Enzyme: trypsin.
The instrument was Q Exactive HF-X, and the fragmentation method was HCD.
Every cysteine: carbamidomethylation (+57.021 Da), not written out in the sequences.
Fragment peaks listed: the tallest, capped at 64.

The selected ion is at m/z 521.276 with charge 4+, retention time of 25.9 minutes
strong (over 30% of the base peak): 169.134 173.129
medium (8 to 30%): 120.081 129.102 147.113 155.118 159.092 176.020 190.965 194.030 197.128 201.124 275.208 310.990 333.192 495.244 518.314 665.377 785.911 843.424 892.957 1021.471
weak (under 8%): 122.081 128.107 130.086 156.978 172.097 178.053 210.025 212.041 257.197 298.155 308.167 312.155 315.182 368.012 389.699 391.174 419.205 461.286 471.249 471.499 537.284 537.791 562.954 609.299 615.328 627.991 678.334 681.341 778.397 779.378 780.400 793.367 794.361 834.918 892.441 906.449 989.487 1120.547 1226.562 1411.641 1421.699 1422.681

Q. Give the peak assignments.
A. imm. F 120.081; y1-18 129.102; y1-17 130.086; y1 147.113; imm. W 159.092; PV-28 internal 169.134; a2 173.129; PV internal 197.128; b2 201.124; y2-18 257.197; y2 275.208; PVD internal 312.155; WK internal 315.182; y5^2 333.192; FGW internal 391.174; DFR internal 419.205; y3 461.286; y15^4 471.249; y15^4 iso1 471.499; y4 518.314; PVDFR internal 615.328; y15^3 627.991; y5 665.377; y6 780.400; y12^2 785.911; y13-17^2 834.918; y13^2 843.424; y14^2 892.957

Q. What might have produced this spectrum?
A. SLPVDFRYPNLDFGWKK
Estimated probability: 99%